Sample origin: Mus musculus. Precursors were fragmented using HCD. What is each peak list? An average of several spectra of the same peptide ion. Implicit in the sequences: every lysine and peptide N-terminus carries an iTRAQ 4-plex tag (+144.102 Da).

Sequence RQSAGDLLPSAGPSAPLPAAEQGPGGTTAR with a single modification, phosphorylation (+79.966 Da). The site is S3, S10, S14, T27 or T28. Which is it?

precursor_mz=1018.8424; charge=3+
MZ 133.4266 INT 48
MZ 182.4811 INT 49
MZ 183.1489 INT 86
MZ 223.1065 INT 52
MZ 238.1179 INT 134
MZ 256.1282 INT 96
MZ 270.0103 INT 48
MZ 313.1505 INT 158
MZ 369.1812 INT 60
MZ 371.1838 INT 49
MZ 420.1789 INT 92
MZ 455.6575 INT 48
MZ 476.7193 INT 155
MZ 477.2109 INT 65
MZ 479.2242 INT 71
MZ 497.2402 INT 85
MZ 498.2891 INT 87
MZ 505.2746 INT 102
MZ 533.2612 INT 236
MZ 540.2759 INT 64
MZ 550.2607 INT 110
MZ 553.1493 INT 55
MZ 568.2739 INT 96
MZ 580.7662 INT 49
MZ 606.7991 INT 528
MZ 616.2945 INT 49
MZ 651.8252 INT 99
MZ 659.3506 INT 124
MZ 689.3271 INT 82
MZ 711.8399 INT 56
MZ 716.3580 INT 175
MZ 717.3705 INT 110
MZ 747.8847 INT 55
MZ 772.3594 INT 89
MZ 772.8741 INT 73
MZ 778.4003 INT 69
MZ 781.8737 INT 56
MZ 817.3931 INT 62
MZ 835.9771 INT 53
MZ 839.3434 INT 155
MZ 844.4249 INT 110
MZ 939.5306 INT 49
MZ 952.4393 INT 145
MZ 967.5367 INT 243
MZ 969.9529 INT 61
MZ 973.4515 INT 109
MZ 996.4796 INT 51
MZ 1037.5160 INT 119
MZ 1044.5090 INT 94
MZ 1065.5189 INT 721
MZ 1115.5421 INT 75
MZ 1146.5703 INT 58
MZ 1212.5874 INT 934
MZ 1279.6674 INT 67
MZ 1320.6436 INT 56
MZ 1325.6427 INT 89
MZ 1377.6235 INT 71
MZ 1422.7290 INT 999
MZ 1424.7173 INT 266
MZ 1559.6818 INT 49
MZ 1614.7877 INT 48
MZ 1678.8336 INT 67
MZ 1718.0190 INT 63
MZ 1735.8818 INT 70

The ion evidence from b7^2 at 476.7193, b8^2 at 533.2612 and b8 at 1065.5189 matches a modified S3 and not a modification on S10. There is a fit between b7^2 at 476.7193, b8^2 at 533.2612 and b8 at 1065.5189 and S3, and none between b7^2 at 476.7193, b8^2 at 533.2612 and b8 at 1065.5189 and S14. b8 at 1065.5189, y13 at 1212.5874 and y15 at 1422.7290 can be explained by S3 but not by T27. S3 is the modified position, so the peptide reads RQS[Phospho]AGDLLPSAGPSAPLPAAEQGPGGTTAR.

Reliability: 99%
What each peak is:
  505.2746 y5
  659.3506 y7
  716.3580 y8
  844.4249 y9
  973.4515 y10
  1044.5090 y11
  1115.5421 y12
  1212.5874 y13
  606.7991 y13^2
  1325.6427 y14
  1422.7290 y15
  839.3434 b6
  420.1789 b6^2
  952.4393 b7
  476.7193 b7^2
  1065.5189 b8
  533.2612 b8^2
  1320.6436 b11
  1377.6235 b12
  689.3271 b12^2
  781.8737 y17-18^2
  498.2891 b3-98
  371.1838 b6-98^2
  967.5367 b8-98
  616.2945 b10-18^2
  651.8252 b11-18^2
  1279.6674 b12-98
  772.3594 b14-18^2
  772.8741 b14-17^2
  1614.7877 b15-18
  568.2739 a3
  1037.5160 a8
  238.1179 PSA-18 internal
  256.1282 PSA internal
  313.1505 PSAG internal
  369.1812 PAAE internal
  497.2402 PAAEQ internal
  717.3705 y8 isotope